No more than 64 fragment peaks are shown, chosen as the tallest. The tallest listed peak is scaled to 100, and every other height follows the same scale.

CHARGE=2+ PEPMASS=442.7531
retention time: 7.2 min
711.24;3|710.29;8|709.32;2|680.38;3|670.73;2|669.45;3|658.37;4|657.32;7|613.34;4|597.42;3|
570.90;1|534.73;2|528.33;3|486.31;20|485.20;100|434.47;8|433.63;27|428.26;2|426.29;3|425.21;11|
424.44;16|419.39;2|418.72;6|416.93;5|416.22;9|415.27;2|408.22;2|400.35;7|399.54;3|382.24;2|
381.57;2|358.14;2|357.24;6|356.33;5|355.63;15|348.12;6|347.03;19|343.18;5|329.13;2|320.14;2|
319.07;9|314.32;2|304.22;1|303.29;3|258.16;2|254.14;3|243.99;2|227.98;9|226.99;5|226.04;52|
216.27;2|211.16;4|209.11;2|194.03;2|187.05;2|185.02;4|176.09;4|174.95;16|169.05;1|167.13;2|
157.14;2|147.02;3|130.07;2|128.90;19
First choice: VQEQPKR
Match confidence: 0.98
Also possible: none
Mods: none | Elemental formula: C37H65N13O12 | Share of listed intensity explained: 47% | Cleavages seen: 5 of 6 | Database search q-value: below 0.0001 | Source protein: Protein TonB (tonB, P02929) | Location: 106-112 | Order taken from the database: V1-Q2
Marked peaks:
mz,ion
485.20,b4+
433.63,prec-H2O++
486.31,b4+ 13C
174.95,y1+
355.63,b6++
227.98,b2+
710.29,b6+
657.32,y5+
400.35,y3+
357.24,b3+
211.16,b2-NH3+
711.24,b6+ 13C
528.33,y4+
303.29,y2+

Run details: The sample analysed here came from Escherichia coli. Sample conditions: material: cells. enzyme=trypsin. Precursors were fragmented using CID; instrument: LTQ Orbitrap Elite. Fragment m/z values are accurate only to about 0.5.